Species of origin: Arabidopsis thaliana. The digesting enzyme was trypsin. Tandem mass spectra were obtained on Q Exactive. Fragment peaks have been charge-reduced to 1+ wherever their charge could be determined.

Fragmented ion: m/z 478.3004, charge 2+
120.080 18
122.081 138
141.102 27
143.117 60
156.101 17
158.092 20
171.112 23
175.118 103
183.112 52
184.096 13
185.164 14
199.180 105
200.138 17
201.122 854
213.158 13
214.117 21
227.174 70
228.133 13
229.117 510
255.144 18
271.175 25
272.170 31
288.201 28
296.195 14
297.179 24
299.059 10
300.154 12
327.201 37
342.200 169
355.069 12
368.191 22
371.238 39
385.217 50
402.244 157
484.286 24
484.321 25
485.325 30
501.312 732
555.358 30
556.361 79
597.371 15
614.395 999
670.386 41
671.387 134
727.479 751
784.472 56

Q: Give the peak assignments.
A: y(1)-NH3+ = 158.092; y(1)+ = 175.118; int LV-CO = 185.164; int LL-CO = 199.180; int NL-CO = 200.138; a(2)+ = 201.122; int LV = 213.158; int VN = 214.117; int LL = 227.174; int NL = 228.133; b(2)+ = 229.117; y(2)-NH3+ = 271.175; y(2)+ = 288.201; int LVN = 327.201; b(3)+ = 342.200; y(3)-NH3+ = 385.217; y(3)+ = 402.244; y(4)-NH3+ = 484.286; y(4)+ = 501.312; y(5)-NH3+ = 597.371; y(5)+ = 614.395; y(6)+ = 727.479

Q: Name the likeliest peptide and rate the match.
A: DLLLVNLR (confident, 99%)

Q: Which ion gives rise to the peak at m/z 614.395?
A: Peak m/z 614.395 -> y(5)+: the last 5 residues (LVNLR), charge 1+.

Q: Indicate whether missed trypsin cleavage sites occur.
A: Count: 0.